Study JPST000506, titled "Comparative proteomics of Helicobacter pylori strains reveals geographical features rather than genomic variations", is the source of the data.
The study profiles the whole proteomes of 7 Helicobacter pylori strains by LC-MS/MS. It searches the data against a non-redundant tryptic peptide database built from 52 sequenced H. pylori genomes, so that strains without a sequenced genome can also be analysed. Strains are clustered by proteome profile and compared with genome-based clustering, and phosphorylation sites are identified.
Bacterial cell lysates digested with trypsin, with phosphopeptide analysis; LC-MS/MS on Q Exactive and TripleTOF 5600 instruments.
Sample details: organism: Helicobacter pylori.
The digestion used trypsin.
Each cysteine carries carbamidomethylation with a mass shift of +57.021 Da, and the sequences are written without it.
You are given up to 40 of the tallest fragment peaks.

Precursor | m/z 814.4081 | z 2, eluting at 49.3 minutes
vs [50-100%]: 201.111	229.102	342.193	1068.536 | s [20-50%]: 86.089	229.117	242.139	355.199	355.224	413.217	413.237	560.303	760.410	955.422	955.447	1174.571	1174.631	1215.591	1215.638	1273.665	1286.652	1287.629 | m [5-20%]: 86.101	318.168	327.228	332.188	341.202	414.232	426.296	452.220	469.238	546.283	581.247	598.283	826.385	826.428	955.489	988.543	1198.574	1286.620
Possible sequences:
1) DILAFLEEVENHAK (90%)
Chemical formula: C73H114N18O24
Calculated monoisotopic mass: 1626.8253 Da
Precursor error: -14.5 ppm
Share of listed intensity explained: 28%
Backbone bonds with an ion: 7 of 13
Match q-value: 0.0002
From protein: DNA gyrase subunit B (gyrB, P55992)
Residues: 687-700
Taxon: Helicobacter pylori
Neutral mass: 1626.802 Da
Stretches of unproven order: D1-I2, E8-V9, E10-K14
Peak annotations:
ion	m/z
b2	229.117
b4	413.237
y4-NH3	452.220
b5	560.303
y5	598.283
y7	826.385
y8	955.447
y9	1068.536
y10-NH3	1198.574
y10	1215.591
y11	1286.652